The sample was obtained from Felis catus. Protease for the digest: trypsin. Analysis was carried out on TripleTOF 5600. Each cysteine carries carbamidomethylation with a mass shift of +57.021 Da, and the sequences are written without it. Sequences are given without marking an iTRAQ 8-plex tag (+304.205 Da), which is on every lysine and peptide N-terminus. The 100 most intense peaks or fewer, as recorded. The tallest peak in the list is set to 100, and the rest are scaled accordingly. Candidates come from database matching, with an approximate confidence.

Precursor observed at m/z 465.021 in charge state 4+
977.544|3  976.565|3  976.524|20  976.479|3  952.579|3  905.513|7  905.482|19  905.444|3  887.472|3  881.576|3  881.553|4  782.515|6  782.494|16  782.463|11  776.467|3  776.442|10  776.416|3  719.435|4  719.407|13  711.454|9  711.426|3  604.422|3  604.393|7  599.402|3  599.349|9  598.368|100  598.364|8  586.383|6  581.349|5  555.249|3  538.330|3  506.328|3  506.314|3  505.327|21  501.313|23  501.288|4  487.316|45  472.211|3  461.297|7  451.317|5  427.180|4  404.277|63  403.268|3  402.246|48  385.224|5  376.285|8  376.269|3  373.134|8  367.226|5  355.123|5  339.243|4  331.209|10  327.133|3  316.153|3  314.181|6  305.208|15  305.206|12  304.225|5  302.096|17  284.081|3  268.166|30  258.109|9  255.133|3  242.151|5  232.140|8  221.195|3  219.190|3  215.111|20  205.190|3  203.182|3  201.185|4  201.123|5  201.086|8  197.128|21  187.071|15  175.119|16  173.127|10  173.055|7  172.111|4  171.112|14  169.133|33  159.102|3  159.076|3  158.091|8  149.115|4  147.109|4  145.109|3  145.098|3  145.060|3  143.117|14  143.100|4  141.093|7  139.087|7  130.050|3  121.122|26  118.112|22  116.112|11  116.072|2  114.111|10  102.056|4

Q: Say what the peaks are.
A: y_1 175.119; y_2 232.140; y_3 331.209; y_4 402.246; y_5 501.313; y_6 598.368; y_7 711.454; y_8 782.494; y_9 881.553; y_10 952.579; b_1 404.277; b_2 505.327; b_3 604.393; b_4 719.435; b_5 776.442; b_6 905.482; b_7 976.524; y_1-17 158.091; y_2-17 215.111; y_3-17 314.181; y_4-17 385.224; y_6-17 581.349; b_2-18 487.316; b_3-18 586.383; b_6-18 887.472; a_1 376.285; AV-28 internal 143.117; DG-28 internal 145.060; GE-28 internal 159.076; PV-28 internal 169.133; AV internal 171.112; DG internal 173.055; TV-28 internal 173.127; GE internal 187.071; PV internal 197.128; EA internal 201.086; TV internal 201.123; AVA internal 242.151; GEA internal 258.109; PVA internal 268.166; DGE internal 302.096; DGEA internal 373.134; imm E 102.056; reporter 114.111; reporter 116.112; reporter 118.112; reporter 121.122; b_2 M+1 506.328

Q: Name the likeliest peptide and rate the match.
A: VTVDGEAVALPVAVGR
Conf.: 99%

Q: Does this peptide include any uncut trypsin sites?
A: None were missed.